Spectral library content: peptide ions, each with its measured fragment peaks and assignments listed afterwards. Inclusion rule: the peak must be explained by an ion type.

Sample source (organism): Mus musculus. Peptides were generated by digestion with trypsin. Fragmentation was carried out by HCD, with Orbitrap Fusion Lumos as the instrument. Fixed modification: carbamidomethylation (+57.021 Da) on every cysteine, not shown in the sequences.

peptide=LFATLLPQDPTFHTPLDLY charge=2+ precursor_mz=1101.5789
227.18 [3] "internal-LL"
233.16 [4] "a2+"
261.16 [7] "b2+"
268.17 [6] "internal-ATL-H2O"
286.18 [3] "internal-ATL"
302.15 [6] "internal-FAT-H2O"
320.16 [3] "internal-FAT"
332.20 [6] "b3+"
399.26 [6] "internal-ATLL"
405.25 [3] "a4+"
415.24 [15] "b4-H2O+"
433.25 [13] "b4+"
518.34 [12] "a5+"
528.32 [27] "b5-H2O+"
546.33 [28] "b5+"
584.28 [2] "internal-PTFHT"
620.33 [4] "y5+"
631.42 [6] "a6+"
641.40 [17] "b6-H2O+"
659.42 [11] "b6+"
772.38 [6] "y13++"
828.92 [4] "y14++"
858.43 [5] "y7+"
1185.60 [3] "y10-H2O+"
1203.61 [22] "y10+"
1318.64 [6] "y11+"
1525.74 [8] "y13-H2O+"
1526.72 [6] "y13-NH3+"
1543.75 [100] "y13+"
1656.83 [12] "y14+"
Confidence in the match: 99%